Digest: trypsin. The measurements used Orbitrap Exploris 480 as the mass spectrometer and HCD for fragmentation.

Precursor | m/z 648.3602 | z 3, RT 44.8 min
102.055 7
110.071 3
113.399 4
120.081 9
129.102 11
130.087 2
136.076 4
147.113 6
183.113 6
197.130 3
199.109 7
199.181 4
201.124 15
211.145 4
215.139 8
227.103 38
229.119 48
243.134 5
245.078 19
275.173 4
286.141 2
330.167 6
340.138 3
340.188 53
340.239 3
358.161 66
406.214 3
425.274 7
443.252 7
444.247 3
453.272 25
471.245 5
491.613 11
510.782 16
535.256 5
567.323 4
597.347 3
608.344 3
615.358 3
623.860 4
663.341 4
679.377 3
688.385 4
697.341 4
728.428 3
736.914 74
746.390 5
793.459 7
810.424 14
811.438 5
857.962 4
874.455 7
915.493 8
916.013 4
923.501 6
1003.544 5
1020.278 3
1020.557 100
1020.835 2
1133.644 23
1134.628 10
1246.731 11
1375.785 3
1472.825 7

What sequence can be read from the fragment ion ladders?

The neutral mass is 1942.059 Da for the 3+ precursor at m/z 648.3602.

Series: y; read from: C-terminus; start: water plus a proton (19.018):
y1 147.113: +128.095 = K
y2 275.173: +128.060 = Q
y3 406.214: +131.041 = M
y4 535.256: +129.042 = E
y5 663.341: +128.085 = K
y ion 1246.731: +583.390 = a gap that this step does not resolve
y ion 1375.785: +129.054 = E
y ion 1472.825: +97.040 = P
From the last y ion to the intact peptide (MH+): 470.24 = a gap that this step does not resolve

b ions, from the N-terminus, starting at a proton (1.007):
b2 229.119: +228.112 = possibly D + L/I, or E + V, or M + P (order not shown)
b3 358.161: +129.042 = E
b4 471.245: +113.084 = L/I
b6 697.341: +226.096 = possibly E + P (order not shown)
b7 810.424: +113.083 = L/I
b8 923.501: +113.077 = L/I
b9 1020.557: +97.056 = P
b10 1133.644: +113.087 = L/I

Given the precursor mass, the b ion at 1133.644 and the y ion at 663.341 break bonds that are 147.09 apart: F

The steps fix {228.112}ELPELLPLFKEMQK, where a mass stands for residues that they leave open. Each L may be isoleucine.

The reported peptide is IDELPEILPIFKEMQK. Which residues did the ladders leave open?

228.112 Da is ID, whose residues add up to 228.111.
Calculated mass 1942.049 Da; observed 1942.059 Da.

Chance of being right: 99%
Interpreted peaks: y1 +K at 147.113 | y2 +Q at 275.173 | y3 +M at 406.214 | y4 +E at 535.256 | y5 +K at 663.341 | y8^2 +PIF at 510.782 | y9^2 +L at 567.323 | y10 +I at 1246.731 | y10^2 at 623.860 | y11 +E at 1375.785 | y11^2 at 688.385 | y12 +P at 1472.825 | y12^2 at 736.914 | y13^2 +L at 793.459 | y14^2 +E at 857.962 | y15^2 +D at 915.493 | b2 +ID at 229.119 | b3 +E at 358.161 | b4 +L at 471.245 | b6 +PE at 697.341 | b7 +I at 810.424 | b8 +L at 923.501 | b9 +P at 1020.557 | b10 +I at 1133.644 | y1-H2O at 129.102 | y1-NH3 at 130.087 | y8-NH3 at 1003.544 | y10-NH3^2 at 615.358 | y11-H2O^2 at 679.377 | a2 at 201.124 | a3 at 330.167 | a4 at 443.252 | int. PE-CO at 199.109 | int. LP at 211.145 | int. EL-CO at 215.139 | int. PE at 227.103 | int. EL at 243.134 | int. DE at 245.078 | int. ELP at 340.188 | int. LPEI at 453.272 | int. PIFKEM at 746.390 | Imm-E at 102.055 | Imm-F at 120.081